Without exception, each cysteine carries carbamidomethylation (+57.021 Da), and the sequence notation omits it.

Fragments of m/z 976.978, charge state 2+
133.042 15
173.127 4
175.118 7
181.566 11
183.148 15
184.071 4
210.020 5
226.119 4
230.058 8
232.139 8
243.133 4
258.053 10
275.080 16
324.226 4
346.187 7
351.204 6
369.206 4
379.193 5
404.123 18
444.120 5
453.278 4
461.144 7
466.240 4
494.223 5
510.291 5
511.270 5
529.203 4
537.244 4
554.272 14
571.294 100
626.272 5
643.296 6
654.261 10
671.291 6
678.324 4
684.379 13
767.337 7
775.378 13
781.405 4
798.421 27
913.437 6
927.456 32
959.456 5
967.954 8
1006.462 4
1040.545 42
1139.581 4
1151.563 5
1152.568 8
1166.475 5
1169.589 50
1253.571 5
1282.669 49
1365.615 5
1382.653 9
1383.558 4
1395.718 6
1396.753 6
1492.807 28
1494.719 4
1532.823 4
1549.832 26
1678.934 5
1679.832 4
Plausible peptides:
#1 CNEGPILELENLPQNGR | 0.99
Elemental formula: C81H133N25O29S
Monoisotopic mass: 1951.9422 Da
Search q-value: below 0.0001
From protein: Urokinase plasminogen activator surface receptor (PLAUR, Q03405)
Taxon: Homo sapiens
Precursor neutral mass: 1951.941 Da
Matched peaks: 571.294 y5; 1169.589 y10; 1282.669 y11; 1040.545 y9; 927.456 y8; 1492.807 y13; 798.421 y7; 1549.832 y14; 404.123 b3; 275.080 b2; 133.042 a1; 554.272 y5-NH3; 684.379 y6; 258.053 b2-NH3; 654.261 b6-NH3; 1382.653 b12; 1152.568 y10-NH3; 232.139 y2; 175.118 y1; 767.337 b7-NH3; 461.144 b4; 346.187 y3; 444.120 b4-NH3; 226.119 PQ internal; 324.226 PIL internal; 243.133 LE internal

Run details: Source organism: Homo sapiens. Digested with trypsin. The mass spectrometer used was Orbitrap Eclipse, with HCD as the fragmentation method.